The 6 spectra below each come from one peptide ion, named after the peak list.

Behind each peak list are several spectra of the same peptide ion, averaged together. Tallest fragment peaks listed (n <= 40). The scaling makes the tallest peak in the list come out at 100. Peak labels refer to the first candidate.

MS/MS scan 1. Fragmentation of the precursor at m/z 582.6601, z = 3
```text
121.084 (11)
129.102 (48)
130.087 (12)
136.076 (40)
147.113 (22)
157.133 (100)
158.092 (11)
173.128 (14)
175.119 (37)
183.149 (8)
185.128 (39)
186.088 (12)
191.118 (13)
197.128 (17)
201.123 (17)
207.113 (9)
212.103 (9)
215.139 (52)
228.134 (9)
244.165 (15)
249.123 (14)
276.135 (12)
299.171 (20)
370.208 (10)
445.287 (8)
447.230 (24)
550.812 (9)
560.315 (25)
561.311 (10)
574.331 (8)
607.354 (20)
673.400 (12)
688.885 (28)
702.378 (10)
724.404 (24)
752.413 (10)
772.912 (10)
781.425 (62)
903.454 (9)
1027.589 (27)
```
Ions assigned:
  157.133 a2
  781.425 y13^2
  136.076 imm. Y
  185.128 b2
  175.119 y1
  688.885 y11^2
  724.404 y12^2
  607.354 y10^2
  299.171 b3
  186.088 internal-NA
  158.092 y1-17
  772.912 y13-17^2
  561.311 internal-YLQR
  370.208 b4
  228.134 internal-LN
  550.812 y9^2
  574.331 y5
  445.287 y4
Candidate peptides:
1) ALNAYLQRLEEAAKR	0.99

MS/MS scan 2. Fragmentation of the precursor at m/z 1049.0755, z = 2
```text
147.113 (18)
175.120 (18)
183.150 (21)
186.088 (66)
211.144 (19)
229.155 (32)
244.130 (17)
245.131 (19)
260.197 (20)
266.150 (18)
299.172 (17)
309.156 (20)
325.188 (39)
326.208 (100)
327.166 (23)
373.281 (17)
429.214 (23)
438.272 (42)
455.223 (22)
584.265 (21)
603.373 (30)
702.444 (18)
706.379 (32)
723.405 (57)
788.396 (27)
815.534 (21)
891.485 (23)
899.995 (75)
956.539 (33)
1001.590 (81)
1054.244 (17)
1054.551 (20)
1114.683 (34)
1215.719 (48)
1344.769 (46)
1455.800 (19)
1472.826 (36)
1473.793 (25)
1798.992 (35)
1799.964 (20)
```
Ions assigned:
  1001.590 y9
  899.995 y16^2
  186.088 b2
  1215.719 y11
  1344.769 y12
  325.188 internal-NLP
  1472.826 y13
  1798.992 y16
  1114.683 y10
  956.539 y17^2
  603.373 y5
  327.166 internal-PTQ
  891.485 y16-17^2
  455.223 internal-PTQQ
  584.265 internal-PTQQE
  815.534 y7
  183.150 internal-LP-28
  260.197 y2
  309.156 internal-PTQ-18
  211.144 internal-LP
  1455.800 y13-17
  147.113 y1
  702.444 y6
  299.172 b3
  373.281 y3
Candidate peptides:
1) ANLPTQQETLGEIVTEILK	0.99

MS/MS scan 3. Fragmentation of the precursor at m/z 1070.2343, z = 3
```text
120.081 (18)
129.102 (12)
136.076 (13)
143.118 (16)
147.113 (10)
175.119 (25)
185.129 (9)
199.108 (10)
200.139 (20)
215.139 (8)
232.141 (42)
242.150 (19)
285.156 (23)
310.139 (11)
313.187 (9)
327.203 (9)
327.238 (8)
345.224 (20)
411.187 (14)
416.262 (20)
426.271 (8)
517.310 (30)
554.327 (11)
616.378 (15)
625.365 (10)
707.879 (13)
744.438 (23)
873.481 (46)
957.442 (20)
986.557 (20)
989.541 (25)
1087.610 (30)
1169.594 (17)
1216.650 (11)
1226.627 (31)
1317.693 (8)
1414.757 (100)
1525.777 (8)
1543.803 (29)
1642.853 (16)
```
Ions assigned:
  1414.757 y13
  873.481 y8
  232.141 y2
  1226.627 b13
  517.310 y5
  1087.610 y10
  1543.803 y14
  175.119 y1
  285.156 internal-GIN
  744.438 y7
  986.557 y9
  957.442 b10
  416.262 y4
  345.224 y3
  242.150 b3
  1169.594 b12
  1642.853 y15
  616.378 y6
  707.879 y13^2
  1216.650 y11
  554.327 b6
  625.365 b7
  199.108 internal-PT
  185.129 b2
  327.203 internal-NIV
  313.187 internal-LAQ
  1317.693 y12
  215.139 internal-TI
  1525.777 y14-18
  426.271 b5
Candidate peptides:
1) ALGLAQAGC[+57.0215]DIVGINIVEPTETIEQVTALGR	0.99

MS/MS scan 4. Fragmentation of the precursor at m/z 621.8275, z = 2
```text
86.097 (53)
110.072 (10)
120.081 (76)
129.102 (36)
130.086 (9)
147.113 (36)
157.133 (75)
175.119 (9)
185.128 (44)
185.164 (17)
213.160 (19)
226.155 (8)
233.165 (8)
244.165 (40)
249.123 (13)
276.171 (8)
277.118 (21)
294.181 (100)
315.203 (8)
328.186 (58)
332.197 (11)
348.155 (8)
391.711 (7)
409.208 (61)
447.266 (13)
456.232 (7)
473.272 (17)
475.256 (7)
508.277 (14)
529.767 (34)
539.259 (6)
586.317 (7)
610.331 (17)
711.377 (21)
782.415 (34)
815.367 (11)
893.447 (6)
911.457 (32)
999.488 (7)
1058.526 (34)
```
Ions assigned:
  120.081 imm. F
  157.133 a2
  86.097 imm. L/I
  185.128 b2
  244.165 y2
  147.113 y1
  129.102 y1-18
  529.767 y10^2
  782.415 y8
  1058.526 y10
  911.457 y9
  711.377 y7
  277.118 internal-FE
  473.272 y5
  610.331 y6
  249.123 internal-FE-28
  332.197 b3
  110.072 imm. H
  130.086 y1-17
  315.203 y3
  226.155 y2-18
  348.155 internal-FEA
  999.488 b10
  456.232 y9^2
  391.711 y8^2
  893.447 y9-18
Candidate peptides:
1) ALFEATHGTAPK	0.99

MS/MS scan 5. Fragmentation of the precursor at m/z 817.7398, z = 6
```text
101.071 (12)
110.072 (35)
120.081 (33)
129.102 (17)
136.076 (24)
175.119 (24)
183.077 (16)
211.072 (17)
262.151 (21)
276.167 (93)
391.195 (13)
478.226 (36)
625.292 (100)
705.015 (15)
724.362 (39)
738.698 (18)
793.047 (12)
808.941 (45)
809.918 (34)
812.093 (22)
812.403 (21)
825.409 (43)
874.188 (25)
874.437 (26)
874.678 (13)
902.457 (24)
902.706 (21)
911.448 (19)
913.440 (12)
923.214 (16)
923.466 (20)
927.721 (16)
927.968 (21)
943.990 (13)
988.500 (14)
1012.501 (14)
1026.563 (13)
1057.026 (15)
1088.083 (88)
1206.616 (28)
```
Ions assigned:
  625.292 y5
  825.409 y7
  724.362 y6
  478.226 y4
  110.072 imm. H
  120.081 imm. F
  136.076 imm. Y
  175.119 y1
  262.151 y2
  911.448 b26^3
  738.698 b21^3
  1012.501 b10
  391.195 y3
  913.440 b9
  101.071 imm. Q
  793.047 b22^3
Candidate peptides:
1) AADREAVEAVLAQHGLADC[+57.0215]VHYVGQAVSGDRFVITANGQTVFSESR	0.90

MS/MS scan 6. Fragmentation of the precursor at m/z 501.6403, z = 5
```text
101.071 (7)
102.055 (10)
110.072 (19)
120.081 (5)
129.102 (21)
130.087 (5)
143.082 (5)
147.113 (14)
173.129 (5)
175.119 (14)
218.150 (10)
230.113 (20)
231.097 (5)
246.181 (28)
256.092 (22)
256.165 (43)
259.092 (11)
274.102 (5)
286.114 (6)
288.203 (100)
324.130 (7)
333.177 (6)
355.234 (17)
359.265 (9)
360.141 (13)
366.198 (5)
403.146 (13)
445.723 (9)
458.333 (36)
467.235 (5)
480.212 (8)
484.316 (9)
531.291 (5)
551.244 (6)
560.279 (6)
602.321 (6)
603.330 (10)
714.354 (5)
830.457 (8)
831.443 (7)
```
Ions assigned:
  129.102 y1-18
  110.072 imm. H
  147.113 y1
  218.150 y2
  102.055 imm. E
  480.212 y4
  324.130 b3
  101.071 imm. Q
  551.244 y5
  333.177 y3
  714.354 b13^2
  130.087 y1-17
Candidate peptides:
1) ADHPKPDSLISEHPTAQEAM[+15.9949]DAK	0.90

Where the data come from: Species of origin: Escherichia coli. Precursors were fragmented using HCD.